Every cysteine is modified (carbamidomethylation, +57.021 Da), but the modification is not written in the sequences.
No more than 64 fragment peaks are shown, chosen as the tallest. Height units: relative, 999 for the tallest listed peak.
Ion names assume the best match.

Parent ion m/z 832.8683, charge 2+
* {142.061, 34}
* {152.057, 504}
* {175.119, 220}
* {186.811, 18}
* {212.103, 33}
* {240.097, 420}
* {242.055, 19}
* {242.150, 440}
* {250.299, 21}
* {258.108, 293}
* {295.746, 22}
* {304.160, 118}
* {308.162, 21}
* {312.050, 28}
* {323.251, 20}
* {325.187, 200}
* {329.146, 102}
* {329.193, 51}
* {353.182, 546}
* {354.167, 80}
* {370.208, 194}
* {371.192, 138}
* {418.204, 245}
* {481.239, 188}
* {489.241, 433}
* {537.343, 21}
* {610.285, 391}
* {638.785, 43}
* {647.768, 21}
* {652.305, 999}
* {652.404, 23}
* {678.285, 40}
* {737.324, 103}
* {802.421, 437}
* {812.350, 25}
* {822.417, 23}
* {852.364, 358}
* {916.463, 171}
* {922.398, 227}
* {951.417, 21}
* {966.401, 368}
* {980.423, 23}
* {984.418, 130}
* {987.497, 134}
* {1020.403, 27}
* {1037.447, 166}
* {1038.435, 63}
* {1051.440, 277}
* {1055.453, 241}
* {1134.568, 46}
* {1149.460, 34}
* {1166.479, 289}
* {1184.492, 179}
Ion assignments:
175.119,y1
329.193,y3
802.421,y7
916.463,y8
987.497,y9
1134.568,y10
Proposed sequence: GNDDEFANPYNVGPR
Reliability: strong
Theoretical neutral mass: 1663.7227 Da | Intensity explained: 11% | Bonds covered: 6 of 14 | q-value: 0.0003 | Protein's organism: Caenorhabditis elegans | Neutral mass: 1663.722 Da | Residues the ladder does not order: G1-E5, P9-V12, G13-P14

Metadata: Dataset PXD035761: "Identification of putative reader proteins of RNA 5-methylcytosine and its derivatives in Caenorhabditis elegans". Sample origin: Caenorhabditis elegans. Conditions of this sample: material: whole worm lysate, RNA bait pulldown; time: gravid adult; medium: NGM plates with E. coli HB101. enzyme=trypsin. Spectrometer: Q Exactive. The peak lists were processed by MaxQuant, which moves fragments of known charge to their 1+ m/z.